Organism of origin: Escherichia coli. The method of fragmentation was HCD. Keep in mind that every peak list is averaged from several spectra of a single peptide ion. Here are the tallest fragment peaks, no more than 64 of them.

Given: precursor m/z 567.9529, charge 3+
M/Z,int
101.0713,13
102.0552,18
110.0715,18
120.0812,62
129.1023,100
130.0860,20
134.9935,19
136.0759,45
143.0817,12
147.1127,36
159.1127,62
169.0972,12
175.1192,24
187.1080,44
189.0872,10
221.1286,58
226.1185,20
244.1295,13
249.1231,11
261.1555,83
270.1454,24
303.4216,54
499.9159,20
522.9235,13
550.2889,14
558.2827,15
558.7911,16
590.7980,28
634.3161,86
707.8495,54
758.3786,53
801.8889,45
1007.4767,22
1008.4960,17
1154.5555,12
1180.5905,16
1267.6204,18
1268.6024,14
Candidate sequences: {"VSTFSGDYLRVTDNK": "99%"}
Modifications: none
Elemental formula: C74H116N20O26
From protein: Putative protein LomR (lomR, P77184)
Position in protein: 33-47
Protein's organism: Escherichia coli
Residues the ladder does not order: G6-D13
Peak labels: immonium F at 120.0812; y1-H2O at 129.1023; y1-NH3 at 130.0860; immonium Y at 136.0759; y1 at 147.1127; a2 at 159.1127; b2-H2O at 169.0972; b2 at 187.1080; ST internal at 189.0872; TF-CO internal at 221.1286; y2-NH3 at 244.1295; TF internal at 249.1231; y2 at 261.1555; b3-H2O at 270.1454; y5-H2O at 558.2827; y10 2+ at 590.7980; y11 2+ at 634.3161; y12 2+ at 707.8495; y13 2+ at 758.3786; y14 2+ at 801.8889; y10 at 1180.5905; y11 at 1267.6204